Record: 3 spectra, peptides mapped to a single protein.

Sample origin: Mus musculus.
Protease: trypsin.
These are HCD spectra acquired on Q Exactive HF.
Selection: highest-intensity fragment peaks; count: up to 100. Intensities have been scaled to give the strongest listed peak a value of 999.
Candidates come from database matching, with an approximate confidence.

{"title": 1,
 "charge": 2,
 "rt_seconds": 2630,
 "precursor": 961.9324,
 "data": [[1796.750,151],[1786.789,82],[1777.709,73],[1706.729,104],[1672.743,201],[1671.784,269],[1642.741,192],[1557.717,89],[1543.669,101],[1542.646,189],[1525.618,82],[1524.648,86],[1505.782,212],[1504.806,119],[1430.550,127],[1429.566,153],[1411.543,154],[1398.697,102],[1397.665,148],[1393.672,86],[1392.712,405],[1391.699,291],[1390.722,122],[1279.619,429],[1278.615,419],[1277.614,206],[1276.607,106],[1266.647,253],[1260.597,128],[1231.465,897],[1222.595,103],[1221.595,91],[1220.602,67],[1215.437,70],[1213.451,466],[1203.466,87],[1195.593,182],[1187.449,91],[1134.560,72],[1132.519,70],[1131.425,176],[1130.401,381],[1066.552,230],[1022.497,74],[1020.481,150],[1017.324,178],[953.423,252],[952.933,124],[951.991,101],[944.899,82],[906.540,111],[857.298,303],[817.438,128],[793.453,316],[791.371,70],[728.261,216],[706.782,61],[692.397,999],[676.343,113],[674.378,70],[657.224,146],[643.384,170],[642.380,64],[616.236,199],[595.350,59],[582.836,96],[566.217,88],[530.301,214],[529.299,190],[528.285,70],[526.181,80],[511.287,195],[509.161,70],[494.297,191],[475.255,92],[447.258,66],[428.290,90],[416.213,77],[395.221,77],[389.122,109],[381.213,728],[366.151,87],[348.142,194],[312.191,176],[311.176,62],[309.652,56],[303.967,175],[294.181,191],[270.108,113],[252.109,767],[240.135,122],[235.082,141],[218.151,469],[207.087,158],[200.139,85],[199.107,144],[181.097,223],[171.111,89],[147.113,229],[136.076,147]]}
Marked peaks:
ion	m/z
y1 +K	147.11
y2 +A	218.15
y3 +Y	381.21
y4 +I	494.30
y5 +T	595.35
y6 +P	692.40
y7 +T	793.45
y8 +L	906.54
y9 +C[+57.0215]	1066.55
y10 +E	1195.59
y11 +A	1266.65
y12 +M	1397.67
y13 +C[+57.0215]	1557.72
y14 +N	1671.78
b2 +HN	252.11
b3 +N	366.15
b4 +C[+57.0215]	526.18
b5 +M	657.22
b6 +A	728.26
b7 +E	857.30
b8 +C[+57.0215]	1017.32
b8 2+	509.16
b9 +L	1130.40
b10 +T	1231.47
b10 2+	616.24
b12 +PT	1429.57
b13 +I	1542.65
y2-H2O	200.14
y6-H2O	674.38
b2-NH3	235.08
b3-H2O	348.14
b10-H2O	1213.45
b12-H2O	1411.54
b12-NH3 2+	706.78
b13-H2O	1524.65
b13-NH3	1525.62
a10	1203.47
p-H2O 2+	952.93
p-NH3 2+	953.42
int. TP-CO	171.11
int. TP-H2O	181.10
int. TP	199.11
int. LTP-H2O	294.18
int. LTP	312.19
int. NNC[+57.0215]	389.12
int. PTIY	475.26
Imm-Y	136.08
Candidate: HNNC[+57.0215]MAEC[+57.0215]LTPTIYAK, very high, 99%

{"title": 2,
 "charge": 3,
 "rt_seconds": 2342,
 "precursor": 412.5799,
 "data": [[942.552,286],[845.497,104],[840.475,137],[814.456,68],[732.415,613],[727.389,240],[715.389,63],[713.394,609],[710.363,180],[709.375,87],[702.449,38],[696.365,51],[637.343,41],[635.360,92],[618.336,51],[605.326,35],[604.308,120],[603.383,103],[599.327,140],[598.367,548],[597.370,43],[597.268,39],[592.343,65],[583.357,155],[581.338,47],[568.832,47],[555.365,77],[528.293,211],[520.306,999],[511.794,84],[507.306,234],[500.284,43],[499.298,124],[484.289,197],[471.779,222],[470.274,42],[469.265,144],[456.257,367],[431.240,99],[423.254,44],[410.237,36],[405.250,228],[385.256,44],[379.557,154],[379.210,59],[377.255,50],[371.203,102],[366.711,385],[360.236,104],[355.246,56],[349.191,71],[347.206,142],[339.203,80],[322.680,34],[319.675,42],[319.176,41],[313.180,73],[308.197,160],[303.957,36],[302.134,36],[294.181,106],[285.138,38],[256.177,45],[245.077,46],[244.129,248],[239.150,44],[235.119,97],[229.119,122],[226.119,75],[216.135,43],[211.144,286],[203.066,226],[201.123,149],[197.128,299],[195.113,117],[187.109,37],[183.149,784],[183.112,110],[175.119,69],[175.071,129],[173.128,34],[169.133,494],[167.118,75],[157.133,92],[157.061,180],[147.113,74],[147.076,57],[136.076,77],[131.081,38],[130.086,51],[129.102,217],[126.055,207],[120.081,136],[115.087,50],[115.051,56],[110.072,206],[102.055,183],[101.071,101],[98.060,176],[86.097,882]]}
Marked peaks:
ion	m/z
y1 +K	147.11
y3 +GR	360.24
y4 +F	507.31
y5 +Q	635.36
y6 +P	732.42
y6 2+	366.71
y7 +L	845.50
y7 2+	423.25
y8 +P	942.55
y8 2+	471.78
y9 2+ +P	520.31
y9 3+	347.21
y10 2+ +P	568.83
y10 3+	379.56
b2 +VP	197.13
b3 +P	294.18
y1-H2O	129.10
y1-NH3	130.09
y5-NH3	618.34
y6-NH3	715.39
y9-NH3 2+	511.79
b6-H2O	583.36
a2	169.13
int. PPL	308.20
int. LPQ	339.20
int. PPPL	405.25
Imm-L/I	86.10
Imm-Q	101.07
Imm-F	120.08
Candidate: VPPPLPQFGRK, very high, 99%
Looks chimeric with: RVDLIHDLPR (3+, m/z 411.91): y1 175.12, b2 256.18, b3 371.20, y3 385.26, b4 484.29, y4 500.28, b5 597.37, y5 637.34

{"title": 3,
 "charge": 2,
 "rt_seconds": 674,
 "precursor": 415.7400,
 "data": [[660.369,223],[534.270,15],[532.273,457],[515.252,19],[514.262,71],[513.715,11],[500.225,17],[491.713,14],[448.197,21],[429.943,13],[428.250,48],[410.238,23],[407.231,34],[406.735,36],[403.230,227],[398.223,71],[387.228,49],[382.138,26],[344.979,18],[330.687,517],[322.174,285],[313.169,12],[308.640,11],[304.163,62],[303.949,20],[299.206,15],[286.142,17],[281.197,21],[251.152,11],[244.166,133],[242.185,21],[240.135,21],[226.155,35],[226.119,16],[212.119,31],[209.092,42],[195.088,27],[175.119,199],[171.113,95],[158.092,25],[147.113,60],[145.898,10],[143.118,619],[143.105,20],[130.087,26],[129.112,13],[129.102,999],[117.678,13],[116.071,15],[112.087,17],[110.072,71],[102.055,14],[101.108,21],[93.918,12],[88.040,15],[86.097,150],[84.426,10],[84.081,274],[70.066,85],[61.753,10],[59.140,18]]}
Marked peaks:
ion	m/z
y1 +R	175.12
y2 +E	304.16
y3 +V	403.23
y4 +E	532.27
y5 +K	660.37
y5 2+	330.69
y6 2+ +L	387.23
b2 +GL	171.11
b3 +K	299.21
b4 +E	428.25
y1-NH3	158.09
y4-H2O	514.26
y5-NH3 2+	322.17
b3-H2O	281.20
b4-H2O	410.24
a2	143.12
p-H2O 2+	406.74
p-NH3 2+	407.23
int. LK	242.19
Imm-K-NH3	84.08
Imm-L/I	86.10
Imm-K	101.11
Imm-E	102.06
Imm-R-NH3	112.09
Candidate: GLKEVER, very high, 99%

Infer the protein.
Creatine kinase S-type, mitochondrial (Ckmt2, Q6P8J7).

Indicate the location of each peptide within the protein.
HNNCMAECLTPTIYAK (60-75), GLKEVER (290-296), VPPPLPQFGRK (409-419).

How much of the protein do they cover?
The peptides include 34 of the 419 residues of the protein (8%).